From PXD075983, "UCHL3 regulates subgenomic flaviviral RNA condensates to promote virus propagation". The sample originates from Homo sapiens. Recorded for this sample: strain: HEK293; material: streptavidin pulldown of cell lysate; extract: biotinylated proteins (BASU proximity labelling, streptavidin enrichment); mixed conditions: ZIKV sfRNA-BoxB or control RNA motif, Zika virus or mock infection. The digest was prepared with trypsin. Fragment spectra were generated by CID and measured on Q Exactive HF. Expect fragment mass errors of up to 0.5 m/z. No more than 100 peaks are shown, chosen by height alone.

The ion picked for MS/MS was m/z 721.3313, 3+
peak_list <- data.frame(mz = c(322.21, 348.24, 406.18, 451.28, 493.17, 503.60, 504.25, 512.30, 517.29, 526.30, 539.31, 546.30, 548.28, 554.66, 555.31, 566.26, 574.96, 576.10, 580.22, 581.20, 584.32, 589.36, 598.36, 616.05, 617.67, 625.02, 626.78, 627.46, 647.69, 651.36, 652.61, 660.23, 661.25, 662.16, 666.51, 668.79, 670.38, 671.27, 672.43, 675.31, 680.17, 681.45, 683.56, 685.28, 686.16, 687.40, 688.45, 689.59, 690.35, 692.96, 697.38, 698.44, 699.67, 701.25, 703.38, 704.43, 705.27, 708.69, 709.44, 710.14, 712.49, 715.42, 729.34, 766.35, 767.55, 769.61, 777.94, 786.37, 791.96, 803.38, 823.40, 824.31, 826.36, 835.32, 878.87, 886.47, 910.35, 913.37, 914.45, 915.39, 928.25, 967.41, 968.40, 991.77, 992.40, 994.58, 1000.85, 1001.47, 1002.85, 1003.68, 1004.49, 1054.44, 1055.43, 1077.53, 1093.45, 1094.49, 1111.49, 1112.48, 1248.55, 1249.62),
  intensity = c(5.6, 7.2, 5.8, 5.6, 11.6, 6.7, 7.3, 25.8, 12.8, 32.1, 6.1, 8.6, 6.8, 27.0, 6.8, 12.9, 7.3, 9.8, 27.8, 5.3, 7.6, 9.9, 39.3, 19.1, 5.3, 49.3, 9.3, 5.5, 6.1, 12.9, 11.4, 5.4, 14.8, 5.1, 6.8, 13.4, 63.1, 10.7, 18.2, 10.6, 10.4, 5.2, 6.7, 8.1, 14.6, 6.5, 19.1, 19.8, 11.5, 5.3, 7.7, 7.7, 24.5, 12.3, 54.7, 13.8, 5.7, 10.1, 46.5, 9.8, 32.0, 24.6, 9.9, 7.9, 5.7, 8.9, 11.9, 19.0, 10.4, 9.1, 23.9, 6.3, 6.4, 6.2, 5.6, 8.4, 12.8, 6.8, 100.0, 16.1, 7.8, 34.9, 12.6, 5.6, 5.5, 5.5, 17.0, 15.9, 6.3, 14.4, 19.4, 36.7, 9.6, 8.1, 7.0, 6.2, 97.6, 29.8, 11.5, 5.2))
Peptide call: (tmtpro)-SSSYGQHGSGSGWSSSSGR - firm, 99%
Calculated monoisotopic mass: 2160.9745 Da; Explained intensity: 52%; Backbone bonds with an ion: 14 of 18; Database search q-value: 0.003; From protein: Hornerin (HRNR, Q86YZ3); Species: Homo sapiens; Observed mass: 2160.972 Da
Annotated peaks:
y4+	406.18
a2+	451.28
y5+	493.17
b7++	526.30
b3-H2O+	548.28
b8++	554.66
b3+	566.26
y6+	580.22
y6+ iso1	581.20
b9-H2O++	589.36
b9++	598.36
y13++	625.02
b10++	626.78
b11-H2O++	661.25
b11++	670.38
precursor-H2O+++	715.42
b4+	729.34
y7+	766.35
b5+	786.37
b13++	791.96
y8+	823.40
y8+ iso1	824.31
b14++	835.32
b15++	878.87
y9+	910.35
b6+	914.45
b6+ iso1	915.39
y10+	967.41
y10+ iso1	968.40
b18++	994.58
y11+	1054.44
y11+ iso1	1055.43
y12-H2O+	1093.45
y12+	1111.49
y12+ iso1	1112.48
y13+	1248.55
y13+ iso1	1249.62